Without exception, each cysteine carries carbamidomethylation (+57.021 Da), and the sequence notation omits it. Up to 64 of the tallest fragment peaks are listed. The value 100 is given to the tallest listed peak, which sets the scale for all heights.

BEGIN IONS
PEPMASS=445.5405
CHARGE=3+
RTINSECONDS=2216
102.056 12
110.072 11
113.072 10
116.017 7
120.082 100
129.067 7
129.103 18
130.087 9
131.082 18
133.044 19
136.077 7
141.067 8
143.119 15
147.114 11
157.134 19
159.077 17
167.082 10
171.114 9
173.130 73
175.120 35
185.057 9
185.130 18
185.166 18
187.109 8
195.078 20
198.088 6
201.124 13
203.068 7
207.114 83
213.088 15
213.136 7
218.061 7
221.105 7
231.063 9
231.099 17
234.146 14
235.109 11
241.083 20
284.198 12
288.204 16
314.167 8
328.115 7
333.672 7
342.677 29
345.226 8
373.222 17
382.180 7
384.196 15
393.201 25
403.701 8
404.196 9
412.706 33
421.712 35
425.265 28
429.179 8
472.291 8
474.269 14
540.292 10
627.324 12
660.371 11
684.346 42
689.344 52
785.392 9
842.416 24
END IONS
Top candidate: EESFGTGSDHIR
Est. probability: 80%
Also possible: EESFGTGSDHLR - 15%
These differ only by I and L, which have the same mass.
Ions assigned, assuming the first: 102.056: a1+; 110.072: H immonium; 120.082: F immonium; 131.082: int(GT-CO); 141.067: int(GT-H2O); 159.077: int(GT); 175.120: y1+; 185.057: int(SD-H2O); 203.068: int(SD); 207.114: int(SF-CO); 213.136: y3++; 231.099: a2+; 235.109: int(SF); 241.083: b2-H2O+; 288.204: y2+; 314.167: y5++; 328.115: b3-H2O+; 333.672: y6-H2O++; 342.677: y6++; 384.196: y7-H2O++; 393.201: y7++; 412.706: y8-H2O++; 421.712: y8++; 425.265: y3+; 540.292: y4+; 627.324: y5+; 684.346: y6+; 785.392: y7+; 842.416: y8+

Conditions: The specimen is from Homo sapiens. Recorded for this sample: method: Q Exactive, LC-MS/MS. Ions fragmented via HCD.